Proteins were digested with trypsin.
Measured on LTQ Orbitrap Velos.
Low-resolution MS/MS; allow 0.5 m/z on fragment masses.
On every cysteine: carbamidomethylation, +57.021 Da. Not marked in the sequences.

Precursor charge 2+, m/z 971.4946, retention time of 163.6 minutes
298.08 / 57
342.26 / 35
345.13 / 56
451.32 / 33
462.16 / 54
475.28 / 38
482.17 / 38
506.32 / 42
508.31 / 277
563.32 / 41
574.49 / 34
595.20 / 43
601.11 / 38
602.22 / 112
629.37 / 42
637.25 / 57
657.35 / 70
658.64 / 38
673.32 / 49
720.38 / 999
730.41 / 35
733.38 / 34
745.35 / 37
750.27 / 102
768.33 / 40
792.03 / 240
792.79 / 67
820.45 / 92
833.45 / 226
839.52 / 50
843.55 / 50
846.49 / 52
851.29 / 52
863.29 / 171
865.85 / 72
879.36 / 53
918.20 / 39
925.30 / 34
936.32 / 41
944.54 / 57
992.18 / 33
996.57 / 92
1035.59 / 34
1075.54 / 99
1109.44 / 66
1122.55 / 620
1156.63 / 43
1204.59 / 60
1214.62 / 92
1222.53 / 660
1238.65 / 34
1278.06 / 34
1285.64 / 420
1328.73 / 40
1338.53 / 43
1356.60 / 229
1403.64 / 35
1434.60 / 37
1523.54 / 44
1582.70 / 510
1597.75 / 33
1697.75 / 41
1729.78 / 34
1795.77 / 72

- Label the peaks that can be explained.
  342.26: b3-H2O, 345.13: y3, 508.31: y4, 629.37: a6, 657.35: b6, 720.38: y6, 792.03: y13^2, 820.45: b7, 833.45: y7, 944.54: y8-H2O, 1109.44: b9, 1122.55: y9, 1204.59: b10-H2O, 1222.53: b10, 1285.64: y10, 1338.53: y11-H2O, 1356.60: y11, 1434.60: b12, 1582.70: y13, 1597.75: b13, 1729.78: y14, 1795.77: b15

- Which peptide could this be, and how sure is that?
  VLFPEAYCEIPDYVVK
Confidence: 0.99

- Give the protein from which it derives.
  Peptidase M20/M25/M40 family protein (CGC20_10615, A0A3S7X6U2), residues 257 to 272.

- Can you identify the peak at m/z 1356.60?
  That's y11 at m/z 1356.60, in other words the last 11 residues (AYCEIPDYVVK), charge 1+.